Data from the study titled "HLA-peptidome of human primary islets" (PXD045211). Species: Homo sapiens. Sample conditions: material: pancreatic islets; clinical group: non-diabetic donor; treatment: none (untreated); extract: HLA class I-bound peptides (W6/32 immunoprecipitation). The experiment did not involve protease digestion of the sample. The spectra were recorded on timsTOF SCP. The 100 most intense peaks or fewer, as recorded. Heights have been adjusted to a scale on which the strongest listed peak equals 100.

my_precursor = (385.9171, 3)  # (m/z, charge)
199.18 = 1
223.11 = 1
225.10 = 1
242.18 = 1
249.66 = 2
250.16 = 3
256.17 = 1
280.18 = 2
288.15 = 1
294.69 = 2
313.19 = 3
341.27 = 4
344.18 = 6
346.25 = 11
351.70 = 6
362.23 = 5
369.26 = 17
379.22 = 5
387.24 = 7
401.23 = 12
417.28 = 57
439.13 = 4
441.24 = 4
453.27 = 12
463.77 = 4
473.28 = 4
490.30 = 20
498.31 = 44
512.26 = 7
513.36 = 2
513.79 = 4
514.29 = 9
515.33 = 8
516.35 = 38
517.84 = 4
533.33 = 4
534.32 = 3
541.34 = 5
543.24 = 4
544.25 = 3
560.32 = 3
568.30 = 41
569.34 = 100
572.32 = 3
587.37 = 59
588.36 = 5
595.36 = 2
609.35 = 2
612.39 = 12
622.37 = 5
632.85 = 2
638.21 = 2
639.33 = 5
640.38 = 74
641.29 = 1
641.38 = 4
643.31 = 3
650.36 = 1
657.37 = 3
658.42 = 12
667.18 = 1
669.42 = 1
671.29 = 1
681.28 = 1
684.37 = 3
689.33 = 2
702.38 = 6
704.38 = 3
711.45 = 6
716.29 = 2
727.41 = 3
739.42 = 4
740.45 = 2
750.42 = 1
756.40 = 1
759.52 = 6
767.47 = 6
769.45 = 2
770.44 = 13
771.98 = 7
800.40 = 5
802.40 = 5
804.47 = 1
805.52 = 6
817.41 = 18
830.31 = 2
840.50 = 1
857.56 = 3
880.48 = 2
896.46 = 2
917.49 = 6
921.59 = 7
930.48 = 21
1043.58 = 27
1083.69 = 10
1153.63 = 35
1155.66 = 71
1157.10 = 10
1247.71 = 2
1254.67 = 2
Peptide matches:
1. RVLEAAVAAKK (0.99)
Mods: none
Formula: C51H94N16O14
Error: +13.8 ppm
Matched intensity: 48%
Cleavages seen: 7 of 10
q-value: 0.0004
Source protein: Translation initiation factor eIF2B subunit alpha (EIF2B1, Q14232)
Measured neutral mass: 1154.729 Da
Explained peaks: 346.25 [y3] | 417.28 [y4] | 516.35 [y5] | 587.37 [y6] | 658.42 [y7] | 256.17 [b2] | 369.26 [b3] | 498.31 [b4] | 249.66 [b4 2+] | 569.34 [b5] | 640.38 [b6] | 739.42 [b7] | 250.16 [y5-NH3 2+] | 769.45 [y8-H2O] | 770.44 [y8-NH3] | 622.37 [b6-H2O] | 341.27 [a3] | 541.34 [a5] | 612.39 [a6] | 711.45 [a7] | 313.19 [int(AAVA)] | 641.38 [b6 isotope]